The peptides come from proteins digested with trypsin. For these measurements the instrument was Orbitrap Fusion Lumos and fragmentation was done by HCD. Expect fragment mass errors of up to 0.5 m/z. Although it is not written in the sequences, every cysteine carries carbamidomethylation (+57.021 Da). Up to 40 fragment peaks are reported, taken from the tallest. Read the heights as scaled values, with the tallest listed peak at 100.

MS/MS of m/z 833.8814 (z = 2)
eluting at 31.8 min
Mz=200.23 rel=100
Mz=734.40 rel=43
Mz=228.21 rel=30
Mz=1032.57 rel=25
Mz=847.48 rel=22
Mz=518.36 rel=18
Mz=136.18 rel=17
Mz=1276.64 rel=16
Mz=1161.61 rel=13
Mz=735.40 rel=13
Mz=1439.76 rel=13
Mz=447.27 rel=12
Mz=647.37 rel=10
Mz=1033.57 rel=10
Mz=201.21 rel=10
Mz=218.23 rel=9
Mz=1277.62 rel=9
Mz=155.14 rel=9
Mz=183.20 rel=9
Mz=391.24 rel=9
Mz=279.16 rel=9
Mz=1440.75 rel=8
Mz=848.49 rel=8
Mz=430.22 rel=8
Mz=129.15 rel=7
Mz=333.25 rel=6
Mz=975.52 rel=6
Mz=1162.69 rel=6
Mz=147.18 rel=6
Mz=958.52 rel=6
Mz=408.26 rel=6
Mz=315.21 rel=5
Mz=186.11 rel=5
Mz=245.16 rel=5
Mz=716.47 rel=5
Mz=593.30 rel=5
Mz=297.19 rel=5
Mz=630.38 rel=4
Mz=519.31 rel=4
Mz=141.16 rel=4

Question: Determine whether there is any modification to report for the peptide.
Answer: None to report.

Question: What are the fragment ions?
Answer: 147.18 (y1); 218.23 (y2); 333.25 (y3); 447.27 (y4); 518.36 (y5); 647.37 (y6); 734.40 (y7); 847.48 (y8); 975.52 (y9); 1032.57 (y10); 1161.61 (y11); 1276.64 (y12); 1439.76 (y13); 228.21 (b2); 391.24 (b3); 129.15 (y1-H2O); 315.21 (y3-H2O); 430.22 (y4-NH3); 630.38 (y6-NH3); 716.47 (y7-H2O); 958.52 (y9-NH3); 200.23 (a2); 136.18 (Imm-Y); 519.31 (y5 13C); 735.40 (y7 13C); 848.49 (y8 13C); 1033.57 (y10 13C); 1162.69 (y11 13C); 1277.62 (y12 13C); 1440.75 (y13 13C)

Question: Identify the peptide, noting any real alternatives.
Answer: NIYDEGQISEANDAK
ID confidence: confident